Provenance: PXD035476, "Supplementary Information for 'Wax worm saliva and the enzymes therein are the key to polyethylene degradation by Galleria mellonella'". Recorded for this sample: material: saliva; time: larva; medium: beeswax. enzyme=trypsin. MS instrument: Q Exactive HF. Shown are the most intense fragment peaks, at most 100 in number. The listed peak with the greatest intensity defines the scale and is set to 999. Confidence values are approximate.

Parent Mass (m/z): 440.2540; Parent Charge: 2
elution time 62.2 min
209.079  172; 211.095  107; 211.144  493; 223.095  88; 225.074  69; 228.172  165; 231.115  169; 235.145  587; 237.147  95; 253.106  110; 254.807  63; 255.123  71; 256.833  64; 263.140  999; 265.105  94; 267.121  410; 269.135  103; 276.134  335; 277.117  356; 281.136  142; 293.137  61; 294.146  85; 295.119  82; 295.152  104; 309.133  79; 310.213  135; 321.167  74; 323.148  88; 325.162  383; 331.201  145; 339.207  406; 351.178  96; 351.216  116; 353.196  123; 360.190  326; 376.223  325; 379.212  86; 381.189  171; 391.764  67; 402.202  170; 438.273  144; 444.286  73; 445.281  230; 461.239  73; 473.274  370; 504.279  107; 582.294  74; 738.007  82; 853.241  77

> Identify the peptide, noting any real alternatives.
1) VYIPLQF (confidence 85%)

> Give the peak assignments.
235.145 = a2, 263.140 = b2, 276.134 = y2-H2O, 277.117 = y2-NH3, 294.146 = y2, 376.223 = b3, 445.281 = a4, 473.274 = b4, 504.279 = y4

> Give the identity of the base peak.
mz=263.140; ion=b2; description=the first 2 residues (VY), charge 1+

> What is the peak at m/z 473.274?
mz=473.274; ion=b4; description=the first 4 residues (VYIP), charge 1+

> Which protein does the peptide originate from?
Alaserpin isoform X2 (LOC113511617, A0A6J1WJX6), residues 114 to 120; it is shared, with other genes numbering 1.